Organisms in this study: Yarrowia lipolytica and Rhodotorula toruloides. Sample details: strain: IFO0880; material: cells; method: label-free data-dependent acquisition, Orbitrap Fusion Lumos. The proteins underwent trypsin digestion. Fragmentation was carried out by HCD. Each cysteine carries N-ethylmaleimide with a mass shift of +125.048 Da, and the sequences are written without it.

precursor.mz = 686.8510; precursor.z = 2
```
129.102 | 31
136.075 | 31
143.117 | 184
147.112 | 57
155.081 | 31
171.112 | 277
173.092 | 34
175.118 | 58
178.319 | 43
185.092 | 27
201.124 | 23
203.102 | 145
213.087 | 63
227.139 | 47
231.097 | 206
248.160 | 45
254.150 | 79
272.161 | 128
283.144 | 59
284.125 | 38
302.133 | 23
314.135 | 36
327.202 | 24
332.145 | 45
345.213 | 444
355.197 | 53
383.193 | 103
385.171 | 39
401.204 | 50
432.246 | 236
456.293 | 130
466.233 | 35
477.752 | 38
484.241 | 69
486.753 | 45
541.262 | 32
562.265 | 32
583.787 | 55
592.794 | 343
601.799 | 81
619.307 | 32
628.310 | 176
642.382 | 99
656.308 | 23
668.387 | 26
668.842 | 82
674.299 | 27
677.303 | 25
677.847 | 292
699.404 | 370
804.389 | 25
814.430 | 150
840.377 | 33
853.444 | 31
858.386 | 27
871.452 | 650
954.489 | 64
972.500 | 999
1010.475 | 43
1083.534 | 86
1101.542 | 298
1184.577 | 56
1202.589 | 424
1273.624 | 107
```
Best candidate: VATETGDGPLSPTK 0.99
Modified residues: none; Molecular formula: C58H97N15O23; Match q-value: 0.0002; Neutral mass: 1371.687 Da; Order taken from the database: P9-L10
Matched peaks:
* 129.102 = y1-H2O
* 143.117 = a2
* 147.112 = y1
* 155.081 = GP internal
* 171.112 = b2
* 173.092 = AT internal
* 185.092 = SP internal
* 201.124 = LS internal
* 203.102 = TE-CO internal
* 213.087 = TE-H2O internal
* 231.097 = TE internal
* 248.160 = y2
* 254.150 = b3-H2O
* 272.161 = b3
* 284.125 = ATE-H2O internal
* 302.133 = ATE internal
* 314.135 = TET-H2O internal
* 327.202 = y3-H2O
* 332.145 = TET internal
* 345.213 = y3
* 355.197 = GPLS internal
* 383.193 = b4-H2O
* 401.204 = b4
* 432.246 = y4
* 477.752 = y10-H2O++
* 484.241 = b5-H2O
* 486.753 = y10++
* 541.262 = b6-H2O
* 592.794 = y12-H2O++
* 601.799 = y12++
* 628.310 = y13-H2O++
* 642.382 = y6
* 674.299 = b7
* 677.847 = precursor-H2O++
* 699.404 = y7
* 814.430 = y8
* 853.444 = y9-H2O
* 871.452 = y9
* 954.489 = y10-H2O
* 972.500 = y10
* 1010.475 = b11-H2O
* 1083.534 = y11-H2O
* 1101.542 = y11
* 1184.577 = y12-H2O
* 1202.589 = y12
* 1273.624 = y13